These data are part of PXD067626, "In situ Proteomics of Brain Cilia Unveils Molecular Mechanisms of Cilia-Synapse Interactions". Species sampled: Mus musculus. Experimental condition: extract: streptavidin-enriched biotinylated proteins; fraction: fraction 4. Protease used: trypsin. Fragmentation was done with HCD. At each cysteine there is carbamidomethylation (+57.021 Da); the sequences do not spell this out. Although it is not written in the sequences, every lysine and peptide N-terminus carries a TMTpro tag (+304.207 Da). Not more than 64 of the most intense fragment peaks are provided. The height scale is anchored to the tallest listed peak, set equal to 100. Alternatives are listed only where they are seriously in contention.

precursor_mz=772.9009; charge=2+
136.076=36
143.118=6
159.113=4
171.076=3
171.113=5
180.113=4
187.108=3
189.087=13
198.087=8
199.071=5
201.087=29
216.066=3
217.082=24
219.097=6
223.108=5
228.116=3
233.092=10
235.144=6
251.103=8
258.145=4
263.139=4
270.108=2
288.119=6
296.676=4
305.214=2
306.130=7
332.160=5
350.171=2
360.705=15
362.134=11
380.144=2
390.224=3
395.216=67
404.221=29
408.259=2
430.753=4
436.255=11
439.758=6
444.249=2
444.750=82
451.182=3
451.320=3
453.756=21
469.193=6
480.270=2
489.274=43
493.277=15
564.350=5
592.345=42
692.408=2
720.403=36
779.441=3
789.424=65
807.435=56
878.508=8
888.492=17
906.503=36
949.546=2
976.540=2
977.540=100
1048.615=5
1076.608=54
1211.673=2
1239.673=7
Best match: MGVQSVAVYSEA
Probability correct: 99%
Mods: only the fixed ones
Chemical formula: C61[13C]7H110N14[15N]2O22S
Calculated mass: 1543.7877 Da
Backbone bonds with an ion: 10 of 11
Protein: Methylcrotonoyl-CoA carboxylase subunit alpha, mitochondrial (Mccc1, Q99MR8)
Location: 67-78
Ion assignments:
136.076: Imm-Y
143.118: internal-VA-CO
159.113: internal-SV-CO
171.113: internal-VA
187.108: internal-SV
189.087: internal-SE-CO
199.071: internal-SE-H2O
201.087: y2-H2O
217.082: internal-SE
219.097: y2
223.108: internal-YS-CO
233.092: internal-YS-H2O
235.144: internal-VY-CO
251.103: internal-YS
258.145: internal-SVA
263.139: internal-VY
288.119: y3-H2O
305.214: cleaved tag
306.130: y3
332.160: internal-VYS-H2O
350.171: internal-VYS
362.134: internal-YSE-H2O
380.144: internal-YSE
408.259: a1
436.255: b1
451.182: y4-H2O
469.193: y4
493.277: b2
564.350: a3
592.345: b3
692.408: a4
720.403: b4
779.441: a5
789.424: b5-H2O
807.435: b5
878.508: a6
888.492: b6-H2O
906.503: b6
949.546: a7
977.540: b7
1048.615: a8
1076.608: b8
1211.673: a9
1239.673: b9